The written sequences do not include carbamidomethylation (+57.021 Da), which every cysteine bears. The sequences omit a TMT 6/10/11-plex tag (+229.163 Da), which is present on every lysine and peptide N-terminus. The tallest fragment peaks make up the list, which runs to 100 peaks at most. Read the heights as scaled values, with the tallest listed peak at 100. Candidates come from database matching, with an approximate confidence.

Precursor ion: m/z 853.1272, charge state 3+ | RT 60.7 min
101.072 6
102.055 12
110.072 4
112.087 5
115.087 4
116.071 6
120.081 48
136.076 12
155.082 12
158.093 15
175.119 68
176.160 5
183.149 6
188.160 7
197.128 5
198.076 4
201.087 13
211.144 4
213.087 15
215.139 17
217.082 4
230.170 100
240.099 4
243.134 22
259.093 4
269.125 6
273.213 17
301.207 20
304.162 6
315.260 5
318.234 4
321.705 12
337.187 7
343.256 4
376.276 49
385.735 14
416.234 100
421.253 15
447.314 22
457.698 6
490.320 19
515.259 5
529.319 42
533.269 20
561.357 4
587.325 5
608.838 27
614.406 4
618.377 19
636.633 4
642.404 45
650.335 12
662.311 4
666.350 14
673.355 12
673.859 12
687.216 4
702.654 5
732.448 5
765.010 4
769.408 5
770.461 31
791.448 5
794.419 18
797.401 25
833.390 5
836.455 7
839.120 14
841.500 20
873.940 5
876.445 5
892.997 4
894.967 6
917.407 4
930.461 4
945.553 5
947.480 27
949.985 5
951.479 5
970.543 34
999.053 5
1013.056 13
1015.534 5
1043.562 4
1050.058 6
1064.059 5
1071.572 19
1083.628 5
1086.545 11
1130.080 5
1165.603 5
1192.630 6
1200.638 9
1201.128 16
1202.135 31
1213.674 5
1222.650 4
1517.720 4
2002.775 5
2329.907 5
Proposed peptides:
- AN[Deamidated]LLQAEIEELRATLEQTER, firm
Modifications: deamidation on N2; Chemical formula: C106[13C]4H186N29[15N]O39; Precursor error: -0.0 ppm; Share of listed intensity explained: 56%; Backbone bonds with an ion: 16 of 19; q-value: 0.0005; Observed mass: 2556.360 Da
What each peak is:
101.072 → imm Q
102.055 → imm E
112.087 → imm R-NH3
158.093 → y1-NH3
175.119 → y1
197.128 → TL-H2O internal
201.087 → AE internal
215.139 → TL internal
230.170 → whole tag
243.134 → EI internal
259.093 → EE internal
273.213 → a1
301.207 → b1
304.162 → y2
416.234 → b2
515.259 → y4-H2O
529.319 → b3
533.269 → y4
608.838 → y10^2
614.406 → a4
642.404 → b4
662.311 → y5
673.355 → y11^2
673.859 → y11^2 13C
770.461 → b5
794.419 → y13^2
841.500 → b6
876.445 → y7
930.461 → y8-NH3
947.480 → y8
949.985 → y16-NH3^2
970.543 → b7
1013.056 → b16^2
1071.572 → y18^2
1083.628 → b8

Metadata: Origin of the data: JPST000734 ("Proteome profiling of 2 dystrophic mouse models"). Material from Mus musculus was analysed. Sample conditions: strain: C57BL/6 background; material: tibialis anterior muscle; health: mixed: healthy and Duchenne muscular dystrophy models; time: 16 weeks of age; multiplexed genotypes: wild type, mdx, mdx52 (3 mice each); fraction: IEF fraction 24. Peptides were produced with trypsin as the protease. Note that the data were acquired on Q Exactive with HCD fragmentation.